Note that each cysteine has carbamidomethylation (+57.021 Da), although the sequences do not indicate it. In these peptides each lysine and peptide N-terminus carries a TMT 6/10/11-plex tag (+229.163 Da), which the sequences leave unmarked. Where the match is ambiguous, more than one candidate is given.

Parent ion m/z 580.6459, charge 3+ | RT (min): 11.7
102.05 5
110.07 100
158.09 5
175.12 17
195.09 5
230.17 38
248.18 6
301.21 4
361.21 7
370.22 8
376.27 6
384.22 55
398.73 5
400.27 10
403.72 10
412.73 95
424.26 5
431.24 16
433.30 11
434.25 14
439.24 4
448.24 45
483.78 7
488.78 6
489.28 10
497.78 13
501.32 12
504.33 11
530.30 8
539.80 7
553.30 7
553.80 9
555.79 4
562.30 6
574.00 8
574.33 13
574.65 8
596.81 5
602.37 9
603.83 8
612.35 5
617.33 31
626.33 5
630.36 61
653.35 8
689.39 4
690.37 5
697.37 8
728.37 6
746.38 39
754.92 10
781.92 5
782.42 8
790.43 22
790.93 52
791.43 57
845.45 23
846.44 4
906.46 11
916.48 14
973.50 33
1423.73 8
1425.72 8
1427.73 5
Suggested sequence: AVTEHGAVESVGGAAR (0.99)
Elemental formula: C70[13C]4H123N22[15N]O25
Bonds covered: 13 of 15
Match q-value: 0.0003
Protein: Coiled-coil domain containing 59 (CCDC59, A0A8V0Y7S2)
Organism: Gallus gallus
Order not fixed by the main ion series: none
Explained peaks:
102.05 5 imm. E
110.07 100 imm. H
158.09 5 y1-NH3
175.12 17 y1
195.09 5 HG internal
230.17 38 whole tag
248.18 6 ?
301.21 4 b1
361.21 7 ?
370.22 8 ?
376.27 6 ?
384.22 55 b5^2
398.73 5 ?
400.27 10 b2
403.72 10 b6-H2O^2
412.73 95 b6^2
424.26 5 ?
431.24 16 y5
433.30 11 ?
434.25 14 ?
439.24 4 b7-H2O^2
448.24 45 b7^2
483.78 7 ?
488.78 6 b8-H2O^2
489.28 10 ?
497.78 13 b8^2
501.32 12 b3
504.33 11 ?
530.30 8 y6
539.80 7 ?
553.30 7 b9-H2O^2
553.80 9 b9-H2O^2 M+1
555.79 4 y12^2
562.30 6 b9^2
574.00 8 ?
574.33 13 ?
574.65 8 ?
596.81 5 b10-H2O^2
602.37 9 a4
603.83 8 ?
612.35 5 b4-H2O
617.33 31 y7
626.33 5 ?
630.36 61 b4
653.35 8 ?
689.39 4 ?
690.37 5 ?
697.37 8 ?
728.37 6 y8-H2O
746.38 39 y8
754.92 10 ?
781.92 5 ?
782.42 8 ?
790.43 22 ?
790.93 52 ?
791.43 57 ?
845.45 23 y9
846.44 4 ?
906.46 11 ?
916.48 14 y10
973.50 33 y11
1423.73 8 b13
1425.72 8 ?
1427.73 5 ?

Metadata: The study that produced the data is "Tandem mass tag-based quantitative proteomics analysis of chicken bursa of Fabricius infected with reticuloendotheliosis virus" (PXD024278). The analysed material came from Gallus gallus. Sample details: strain: specific-pathogen-free chicken; material: bursa of Fabricius; fraction: 5. The proteins were cleaved with trypsin. Acquisition details: instrument Q Exactive Plus, fragmentation HCD.